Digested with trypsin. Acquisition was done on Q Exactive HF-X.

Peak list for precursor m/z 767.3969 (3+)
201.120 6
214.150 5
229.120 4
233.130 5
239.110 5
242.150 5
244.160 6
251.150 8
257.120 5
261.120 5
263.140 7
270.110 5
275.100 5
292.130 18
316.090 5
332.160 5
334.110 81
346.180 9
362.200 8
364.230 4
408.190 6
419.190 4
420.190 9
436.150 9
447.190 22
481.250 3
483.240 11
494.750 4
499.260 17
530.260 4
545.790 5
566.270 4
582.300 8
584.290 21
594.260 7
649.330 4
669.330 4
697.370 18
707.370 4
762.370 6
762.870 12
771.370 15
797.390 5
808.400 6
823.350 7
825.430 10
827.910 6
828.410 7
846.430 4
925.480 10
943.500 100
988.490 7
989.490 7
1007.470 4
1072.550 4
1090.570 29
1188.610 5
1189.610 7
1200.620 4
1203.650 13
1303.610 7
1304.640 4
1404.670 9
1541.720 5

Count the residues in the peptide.
A total of 19 residues.

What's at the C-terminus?
Arginine (R).

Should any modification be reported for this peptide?
None.

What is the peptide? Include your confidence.
YQQLLLHTDSLYQLTHNGR (confidence 0.99)

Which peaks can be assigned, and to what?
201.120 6 unknown
214.150 5 unknown
229.120 4 unknown
233.130 5 unknown
239.110 5 unknown
242.150 5 unknown
244.160 6 unknown
251.150 8 unknown
257.120 5 unknown
261.120 5 unknown
263.140 7 unknown
270.110 5 unknown
275.100 5 b2-NH3
292.130 18 b2
316.090 5 unknown
332.160 5 unknown
334.110 81 unknown
346.180 9 y3
362.200 8 unknown
364.230 4 int(LLH)
408.190 6 unknown
419.190 4 unknown
420.190 9 b3
436.150 9 unknown
447.190 22 unknown
481.250 3 unknown
483.240 11 y4
494.750 4 y8++
499.260 17 unknown
530.260 4 unknown
545.790 5 unknown
566.270 4 y5-H2O
582.300 8 unknown
584.290 21 y5
594.260 7 unknown
649.330 4 unknown
669.330 4 unknown
697.370 18 y6
707.370 4 unknown
762.370 6 y13-H2O++
762.870 12 y13-NH3++
771.370 15 y13++
797.390 5 unknown
808.400 6 y7-NH3
823.350 7 unknown
825.430 10 y7
827.910 6 y14++
828.410 7 y14++ isotope
846.430 4 unknown
925.480 10 unknown
943.500 100 unknown
988.490 7 y8
989.490 7 y8 isotope
1007.470 4 unknown
1072.550 4 unknown
1090.570 29 unknown
1188.610 5 y10
1189.610 7 y10 isotope
1200.620 4 unknown
1203.650 13 unknown
1303.610 7 y11
1304.640 4 unknown
1404.670 9 y12
1541.720 5 y13